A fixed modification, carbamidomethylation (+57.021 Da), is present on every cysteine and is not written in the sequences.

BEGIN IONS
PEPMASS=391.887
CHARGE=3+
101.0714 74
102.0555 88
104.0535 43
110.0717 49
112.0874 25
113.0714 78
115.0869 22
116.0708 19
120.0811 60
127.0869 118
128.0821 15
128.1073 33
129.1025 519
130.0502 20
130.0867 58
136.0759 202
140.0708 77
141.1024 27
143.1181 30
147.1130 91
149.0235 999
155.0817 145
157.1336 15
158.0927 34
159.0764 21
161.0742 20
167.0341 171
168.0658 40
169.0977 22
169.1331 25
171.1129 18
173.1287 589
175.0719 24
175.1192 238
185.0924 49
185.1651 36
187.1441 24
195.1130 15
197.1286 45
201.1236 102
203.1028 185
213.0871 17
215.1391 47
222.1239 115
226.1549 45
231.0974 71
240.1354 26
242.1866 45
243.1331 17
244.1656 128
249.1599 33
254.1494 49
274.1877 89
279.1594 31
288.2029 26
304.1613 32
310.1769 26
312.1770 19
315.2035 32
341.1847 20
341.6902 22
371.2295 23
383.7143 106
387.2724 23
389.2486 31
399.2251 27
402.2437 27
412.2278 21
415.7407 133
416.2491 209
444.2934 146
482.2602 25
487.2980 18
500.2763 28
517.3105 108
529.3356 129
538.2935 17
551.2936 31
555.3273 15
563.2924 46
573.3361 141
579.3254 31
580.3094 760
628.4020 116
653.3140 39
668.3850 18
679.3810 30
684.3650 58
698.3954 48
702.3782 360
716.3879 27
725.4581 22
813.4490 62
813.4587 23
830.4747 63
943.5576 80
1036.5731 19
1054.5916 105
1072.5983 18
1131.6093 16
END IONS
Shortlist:
1. TELKEEGIVR (99%)
Elemental formula: C50H88N14O18
Matched intensity: 24%
Taxon: Trypanosoma brucei
Stretches of unproven order: none
Labelled peaks:
m/z 102.0555: immonium E
m/z 112.0874: immonium R-17
m/z 158.0927: y1-17
m/z 175.1192: y1
m/z 203.1028: a2
m/z 213.0871: b2-18
m/z 231.0974: b2
m/z 274.1877: y2
m/z 371.2295: int. ELK
m/z 387.2724: y3
m/z 399.2251: int. EGIV
m/z 415.7407: y7(2+)
m/z 444.2934: y4
m/z 500.2763: b9(2+)
m/z 555.3273: y5-18
m/z 573.3361: y5
m/z 684.3650: y6-18
m/z 702.3782: y6
m/z 813.4490: y7-17
m/z 830.4747: y7
m/z 943.5576: y8
m/z 1054.5916: y9-18
m/z 1072.5983: y9

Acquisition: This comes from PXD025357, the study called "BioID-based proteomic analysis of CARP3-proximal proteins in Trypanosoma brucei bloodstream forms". Sample source (organism): Trypanosoma brucei. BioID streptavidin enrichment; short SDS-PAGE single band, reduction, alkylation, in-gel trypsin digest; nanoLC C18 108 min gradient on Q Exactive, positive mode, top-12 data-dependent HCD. Experimental condition: material: cells; time: bloodstream form. The protease used was trypsin. Analysis was carried out on Q Exactive. Note that fragments of known charge are reported as if singly charged.